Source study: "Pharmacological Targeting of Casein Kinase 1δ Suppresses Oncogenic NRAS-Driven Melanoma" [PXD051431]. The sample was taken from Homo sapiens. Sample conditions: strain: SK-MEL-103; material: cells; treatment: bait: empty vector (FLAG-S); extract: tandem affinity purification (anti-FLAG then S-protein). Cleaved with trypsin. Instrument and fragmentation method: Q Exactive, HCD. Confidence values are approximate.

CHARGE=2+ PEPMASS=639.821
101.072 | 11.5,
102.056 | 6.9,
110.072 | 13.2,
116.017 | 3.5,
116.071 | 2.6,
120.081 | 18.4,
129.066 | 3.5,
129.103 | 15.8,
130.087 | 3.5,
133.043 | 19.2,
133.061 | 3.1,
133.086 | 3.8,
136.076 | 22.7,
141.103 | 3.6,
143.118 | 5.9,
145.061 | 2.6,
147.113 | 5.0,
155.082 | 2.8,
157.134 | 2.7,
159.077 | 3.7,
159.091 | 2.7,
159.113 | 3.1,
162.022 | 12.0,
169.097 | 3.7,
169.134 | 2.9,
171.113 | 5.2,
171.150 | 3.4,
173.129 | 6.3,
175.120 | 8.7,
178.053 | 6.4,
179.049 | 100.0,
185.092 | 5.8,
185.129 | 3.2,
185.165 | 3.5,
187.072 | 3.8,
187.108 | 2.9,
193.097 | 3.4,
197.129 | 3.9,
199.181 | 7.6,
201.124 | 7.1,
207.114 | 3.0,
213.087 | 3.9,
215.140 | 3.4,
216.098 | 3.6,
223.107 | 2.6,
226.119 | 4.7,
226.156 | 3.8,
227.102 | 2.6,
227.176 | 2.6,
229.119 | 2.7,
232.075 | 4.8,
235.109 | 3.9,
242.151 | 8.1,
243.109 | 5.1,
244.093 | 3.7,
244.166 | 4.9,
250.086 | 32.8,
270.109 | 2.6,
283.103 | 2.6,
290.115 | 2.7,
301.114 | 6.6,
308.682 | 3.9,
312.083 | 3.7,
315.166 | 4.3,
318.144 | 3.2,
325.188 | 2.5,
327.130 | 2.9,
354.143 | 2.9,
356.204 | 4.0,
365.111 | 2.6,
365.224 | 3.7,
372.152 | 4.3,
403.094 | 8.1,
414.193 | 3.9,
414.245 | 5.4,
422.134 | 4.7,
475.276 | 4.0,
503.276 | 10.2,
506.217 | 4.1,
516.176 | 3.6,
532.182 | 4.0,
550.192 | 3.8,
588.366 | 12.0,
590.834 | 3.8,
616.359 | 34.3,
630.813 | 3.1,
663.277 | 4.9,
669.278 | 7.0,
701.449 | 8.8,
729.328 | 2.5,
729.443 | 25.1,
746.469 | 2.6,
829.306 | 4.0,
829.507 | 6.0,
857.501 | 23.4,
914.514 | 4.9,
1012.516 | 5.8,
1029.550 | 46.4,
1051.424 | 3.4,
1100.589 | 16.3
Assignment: RAQFILQGDAC[+57.0215] [very high]
Elemental formula: C54H87N17O17S; Monoisotopic mass: 1277.6187 Da; Matched intensity: 60%; Backbone bonds with an ion: 8 of 10; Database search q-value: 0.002; Taxon: Bos taurus; Termini: one end was not made by the enzyme; Order not shown by the fragments: R1-Q3
Peak identities: 101.072 (imm Q); 120.081 (imm F); 133.043 (imm C(cam)); 159.077 (internal DA-CO); 179.049 (y1); 187.072 (internal DA); 199.181 (internal IL-CO); 227.176 (internal IL); 232.075 (y2-H2O); 242.151 (internal LQ); 244.093 (internal GDA); 250.086 (y2); 301.114 (internal QGD); 308.682 (b5++); 356.204 (b3); 365.111 (y3); 365.224 (b6++); 372.152 (internal QGDA); 422.134 (y4); 475.276 (a4); 503.276 (b4); 532.182 (y5-H2O); 550.192 (y5); 588.366 (a5); 616.359 (b5); 630.813 (precursor-H2O++); 663.277 (y6); 701.449 (a6); 729.443 (b6); 829.507 (a7); 857.501 (b7); 914.514 (b8); 1012.516 (b9-NH3); 1029.550 (b9); 1100.589 (b10)